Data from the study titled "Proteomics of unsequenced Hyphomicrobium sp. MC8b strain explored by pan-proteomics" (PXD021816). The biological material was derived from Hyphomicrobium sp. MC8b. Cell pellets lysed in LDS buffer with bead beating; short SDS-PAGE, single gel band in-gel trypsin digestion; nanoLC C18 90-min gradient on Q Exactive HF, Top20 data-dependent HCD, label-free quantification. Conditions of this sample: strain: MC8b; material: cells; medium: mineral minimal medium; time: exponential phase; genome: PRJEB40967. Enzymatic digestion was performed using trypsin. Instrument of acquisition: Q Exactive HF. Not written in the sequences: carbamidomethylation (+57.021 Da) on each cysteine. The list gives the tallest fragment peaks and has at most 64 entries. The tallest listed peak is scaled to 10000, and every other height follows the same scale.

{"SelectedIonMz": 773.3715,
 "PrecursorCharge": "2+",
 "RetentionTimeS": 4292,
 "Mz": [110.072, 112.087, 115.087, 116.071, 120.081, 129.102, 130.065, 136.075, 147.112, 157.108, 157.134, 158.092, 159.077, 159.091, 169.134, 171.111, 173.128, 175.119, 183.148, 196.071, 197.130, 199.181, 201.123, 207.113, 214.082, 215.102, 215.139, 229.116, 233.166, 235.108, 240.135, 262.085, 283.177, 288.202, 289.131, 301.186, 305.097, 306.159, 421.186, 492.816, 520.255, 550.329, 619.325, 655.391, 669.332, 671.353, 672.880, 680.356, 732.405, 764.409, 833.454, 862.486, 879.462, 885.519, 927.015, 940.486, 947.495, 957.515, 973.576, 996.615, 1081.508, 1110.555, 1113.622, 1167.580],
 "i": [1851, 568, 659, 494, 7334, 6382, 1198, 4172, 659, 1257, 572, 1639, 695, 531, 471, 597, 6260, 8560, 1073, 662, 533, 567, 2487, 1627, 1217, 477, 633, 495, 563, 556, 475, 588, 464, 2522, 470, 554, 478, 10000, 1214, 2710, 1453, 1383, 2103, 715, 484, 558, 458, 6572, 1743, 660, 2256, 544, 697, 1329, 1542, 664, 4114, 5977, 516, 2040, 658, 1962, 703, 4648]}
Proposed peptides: {"GSSFGYNTLVVDMR": "confident"}
Mods: none
Peak annotations: 112.087 (Imm-R-NH3) | 120.081 (Imm-F) | 136.075 (Imm-Y) | 157.108 (y1-H2O) | 158.092 (y1-NH3) | 175.119 (y1) | 197.130 (internal TL-H2O) | 207.113 (internal SF-CO) | 214.082 (b3-H2O) | 215.102 (internal VD) | 215.139 (internal TL) | 235.108 (internal SF) | 289.131 (y2-NH3) | 306.159 (y2) | 421.186 (y3) | 520.255 (y4) | 619.325 (y5) | 732.405 (y6) | 833.454 (y7) | 947.495 (y8) | 1110.555 (y9) | 1167.580 (y10)